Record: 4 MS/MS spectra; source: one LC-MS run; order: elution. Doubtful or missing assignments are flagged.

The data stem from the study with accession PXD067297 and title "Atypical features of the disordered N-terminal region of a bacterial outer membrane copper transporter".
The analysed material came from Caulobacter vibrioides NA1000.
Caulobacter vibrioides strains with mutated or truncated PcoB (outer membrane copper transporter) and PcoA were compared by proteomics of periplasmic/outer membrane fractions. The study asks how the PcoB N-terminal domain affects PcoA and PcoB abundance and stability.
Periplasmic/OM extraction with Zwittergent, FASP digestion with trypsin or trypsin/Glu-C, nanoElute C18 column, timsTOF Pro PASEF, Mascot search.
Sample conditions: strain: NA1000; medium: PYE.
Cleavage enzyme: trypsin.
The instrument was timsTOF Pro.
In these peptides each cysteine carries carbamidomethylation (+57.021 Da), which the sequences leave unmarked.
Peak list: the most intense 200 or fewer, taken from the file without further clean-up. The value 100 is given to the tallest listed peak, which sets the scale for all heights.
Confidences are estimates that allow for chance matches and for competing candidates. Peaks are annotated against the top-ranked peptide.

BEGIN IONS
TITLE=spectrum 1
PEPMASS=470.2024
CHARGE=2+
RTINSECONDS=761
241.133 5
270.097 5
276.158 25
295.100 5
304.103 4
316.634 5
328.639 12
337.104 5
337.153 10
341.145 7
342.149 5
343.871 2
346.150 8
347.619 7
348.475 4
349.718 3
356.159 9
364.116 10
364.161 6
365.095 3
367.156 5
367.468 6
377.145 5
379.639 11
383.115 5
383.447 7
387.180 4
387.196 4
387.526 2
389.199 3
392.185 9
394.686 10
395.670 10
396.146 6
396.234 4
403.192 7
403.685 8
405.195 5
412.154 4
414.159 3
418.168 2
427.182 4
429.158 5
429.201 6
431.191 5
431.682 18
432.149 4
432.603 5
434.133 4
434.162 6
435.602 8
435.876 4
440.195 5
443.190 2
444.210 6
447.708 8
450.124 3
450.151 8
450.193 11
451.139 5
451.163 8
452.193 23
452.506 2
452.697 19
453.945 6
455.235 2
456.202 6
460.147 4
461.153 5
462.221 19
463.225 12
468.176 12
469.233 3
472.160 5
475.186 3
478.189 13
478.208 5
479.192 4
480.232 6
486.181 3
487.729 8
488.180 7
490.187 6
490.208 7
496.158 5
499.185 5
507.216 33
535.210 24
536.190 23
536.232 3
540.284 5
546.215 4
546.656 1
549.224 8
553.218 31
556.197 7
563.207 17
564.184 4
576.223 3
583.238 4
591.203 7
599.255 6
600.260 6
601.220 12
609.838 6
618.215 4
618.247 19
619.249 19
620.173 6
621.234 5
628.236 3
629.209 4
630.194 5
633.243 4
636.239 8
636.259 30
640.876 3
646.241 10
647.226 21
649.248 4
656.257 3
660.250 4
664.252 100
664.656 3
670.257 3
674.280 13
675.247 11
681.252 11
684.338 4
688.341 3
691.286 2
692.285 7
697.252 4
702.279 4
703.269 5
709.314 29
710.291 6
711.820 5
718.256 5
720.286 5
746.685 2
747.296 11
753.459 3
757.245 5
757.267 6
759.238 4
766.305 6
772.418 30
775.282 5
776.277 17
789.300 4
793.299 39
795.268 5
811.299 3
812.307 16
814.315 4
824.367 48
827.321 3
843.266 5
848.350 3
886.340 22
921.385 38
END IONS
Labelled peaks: none
First choice: unidentified
Observed mass: 938.390 Da

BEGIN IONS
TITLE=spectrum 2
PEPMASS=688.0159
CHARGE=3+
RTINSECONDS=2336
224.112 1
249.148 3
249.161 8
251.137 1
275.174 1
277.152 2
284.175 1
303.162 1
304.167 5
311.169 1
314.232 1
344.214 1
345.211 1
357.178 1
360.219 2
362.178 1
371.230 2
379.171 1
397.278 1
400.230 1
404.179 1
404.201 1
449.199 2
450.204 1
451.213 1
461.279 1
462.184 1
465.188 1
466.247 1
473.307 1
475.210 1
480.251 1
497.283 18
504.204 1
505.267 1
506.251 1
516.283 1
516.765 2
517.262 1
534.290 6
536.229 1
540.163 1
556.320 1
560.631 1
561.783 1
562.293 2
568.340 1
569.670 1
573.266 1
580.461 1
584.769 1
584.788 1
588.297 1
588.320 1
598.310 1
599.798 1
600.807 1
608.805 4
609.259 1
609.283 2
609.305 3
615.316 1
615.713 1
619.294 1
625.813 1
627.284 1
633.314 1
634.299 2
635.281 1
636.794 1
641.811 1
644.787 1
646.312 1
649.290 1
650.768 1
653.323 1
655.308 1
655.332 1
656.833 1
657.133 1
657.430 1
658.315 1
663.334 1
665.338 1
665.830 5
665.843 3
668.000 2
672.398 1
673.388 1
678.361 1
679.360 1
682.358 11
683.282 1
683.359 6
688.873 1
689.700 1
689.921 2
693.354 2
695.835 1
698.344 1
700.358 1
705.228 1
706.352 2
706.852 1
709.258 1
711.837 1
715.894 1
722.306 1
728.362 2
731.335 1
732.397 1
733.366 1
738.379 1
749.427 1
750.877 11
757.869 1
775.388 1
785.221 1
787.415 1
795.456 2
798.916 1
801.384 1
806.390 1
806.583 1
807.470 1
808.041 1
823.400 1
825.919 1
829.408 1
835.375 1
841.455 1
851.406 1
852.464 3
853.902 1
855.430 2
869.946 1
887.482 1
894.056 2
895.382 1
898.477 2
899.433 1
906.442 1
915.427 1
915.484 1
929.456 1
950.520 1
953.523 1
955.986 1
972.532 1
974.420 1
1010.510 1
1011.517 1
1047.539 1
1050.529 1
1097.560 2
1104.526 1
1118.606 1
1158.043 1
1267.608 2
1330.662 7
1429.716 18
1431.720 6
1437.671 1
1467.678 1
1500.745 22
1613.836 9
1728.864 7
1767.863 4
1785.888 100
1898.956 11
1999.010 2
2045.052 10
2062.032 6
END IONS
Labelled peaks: none
First choice: no reliable match
Observed mass: 2061.026 Da

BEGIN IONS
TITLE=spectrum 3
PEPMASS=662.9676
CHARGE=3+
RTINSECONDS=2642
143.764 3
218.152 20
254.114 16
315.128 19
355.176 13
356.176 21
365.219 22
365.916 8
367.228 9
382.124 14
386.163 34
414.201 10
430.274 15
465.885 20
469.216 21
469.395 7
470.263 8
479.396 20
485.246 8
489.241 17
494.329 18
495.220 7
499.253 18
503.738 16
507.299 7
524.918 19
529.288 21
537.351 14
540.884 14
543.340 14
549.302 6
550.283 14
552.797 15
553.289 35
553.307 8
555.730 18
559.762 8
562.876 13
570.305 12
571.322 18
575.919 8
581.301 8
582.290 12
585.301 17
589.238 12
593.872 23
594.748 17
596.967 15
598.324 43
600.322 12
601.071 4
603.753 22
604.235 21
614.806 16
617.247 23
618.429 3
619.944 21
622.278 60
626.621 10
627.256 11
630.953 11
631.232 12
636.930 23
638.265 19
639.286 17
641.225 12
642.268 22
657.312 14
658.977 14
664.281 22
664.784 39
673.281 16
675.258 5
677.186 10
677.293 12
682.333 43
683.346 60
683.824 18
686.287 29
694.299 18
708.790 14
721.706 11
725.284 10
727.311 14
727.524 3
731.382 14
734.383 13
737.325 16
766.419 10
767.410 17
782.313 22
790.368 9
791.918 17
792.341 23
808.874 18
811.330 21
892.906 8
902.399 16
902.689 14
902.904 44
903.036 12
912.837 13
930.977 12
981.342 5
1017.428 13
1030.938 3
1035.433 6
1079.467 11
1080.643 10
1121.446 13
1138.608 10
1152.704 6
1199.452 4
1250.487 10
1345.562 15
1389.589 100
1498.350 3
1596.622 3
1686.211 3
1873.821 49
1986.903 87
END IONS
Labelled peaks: 218.152 y2 +AK; 365.219 y3 +F; 553.289 y5 +TS; 682.333 y6 +E; 1035.433 y9 +D(al)DV; 1389.589 y12 +PAW; 1873.821 y17; 499.253 b5; 598.324 b6 +V; 766.419 b8 +PA; 1017.428 y9-H2O; 638.265 y11-NH3^2; 686.287 y12-H2O^2; 892.906 y16-H2O^2; 581.301 b6-NH3; 657.312 prec-NH3^3; 1986.903 prec; 355.176 PAW internal; 414.201 GQEV internal
First choice: LAGQEVPAWDDVETSFAK + an aluminium ion in place of three protons (+23.958 Da) (site open)
Est. probability: 40%
Alternatives: none of these, 60%
Observed mass: 1985.881 Da

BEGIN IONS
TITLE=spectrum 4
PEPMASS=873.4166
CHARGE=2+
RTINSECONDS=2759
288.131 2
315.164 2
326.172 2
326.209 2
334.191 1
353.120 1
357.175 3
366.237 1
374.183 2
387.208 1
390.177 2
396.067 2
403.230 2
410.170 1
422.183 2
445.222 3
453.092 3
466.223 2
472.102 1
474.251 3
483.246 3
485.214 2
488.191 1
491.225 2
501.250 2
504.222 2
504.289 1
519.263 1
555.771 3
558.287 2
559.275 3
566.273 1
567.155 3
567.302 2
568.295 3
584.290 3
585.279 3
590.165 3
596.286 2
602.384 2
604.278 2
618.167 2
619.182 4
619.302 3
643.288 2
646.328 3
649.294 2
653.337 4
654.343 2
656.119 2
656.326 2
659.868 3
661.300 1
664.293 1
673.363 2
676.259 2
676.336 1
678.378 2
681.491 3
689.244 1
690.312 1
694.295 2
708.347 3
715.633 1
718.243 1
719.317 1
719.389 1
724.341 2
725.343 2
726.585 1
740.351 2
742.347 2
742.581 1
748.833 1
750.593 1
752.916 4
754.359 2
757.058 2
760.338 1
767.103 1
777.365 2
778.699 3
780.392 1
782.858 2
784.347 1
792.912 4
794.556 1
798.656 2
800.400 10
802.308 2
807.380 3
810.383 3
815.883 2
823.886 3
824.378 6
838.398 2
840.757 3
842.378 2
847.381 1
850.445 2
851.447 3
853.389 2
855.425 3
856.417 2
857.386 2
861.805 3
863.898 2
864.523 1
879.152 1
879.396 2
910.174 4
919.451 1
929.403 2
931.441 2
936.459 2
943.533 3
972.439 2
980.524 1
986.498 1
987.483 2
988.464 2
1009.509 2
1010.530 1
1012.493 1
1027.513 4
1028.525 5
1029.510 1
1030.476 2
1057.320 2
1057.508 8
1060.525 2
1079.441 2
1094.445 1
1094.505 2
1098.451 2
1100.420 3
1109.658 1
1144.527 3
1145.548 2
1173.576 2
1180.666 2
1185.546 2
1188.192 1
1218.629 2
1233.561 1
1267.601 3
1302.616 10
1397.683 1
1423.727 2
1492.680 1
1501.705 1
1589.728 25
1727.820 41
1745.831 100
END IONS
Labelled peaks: 403.230 y4; 653.337 y6 +SY; 800.400 y7 +F; 1057.508 y9 +AW; 1144.527 y10 +S; 1302.616 y12 +GT; 1492.680 y13 +W(kyn); 1589.728 y14 +P; 823.886 y15^2 +G; 501.250 b5; 315.164 y3-NH3; 643.288 y12-NH3^2; 483.246 b5-H2O; 584.290 b6-H2O; 742.347 b8-H2O; 1745.831 prec; 654.343 y6 isotope
First choice: VGPW(kyn)GTSAWFSYANAK
Est. probability: 85%
Alternatives: none of these, 15%
Precursor mass error: -1.3 ppm; Share of listed intensity explained: 37%; Bond coverage: 10 of 15; Protein's organism: Caulobacter vibrioides; Observed mass: 1744.819 Da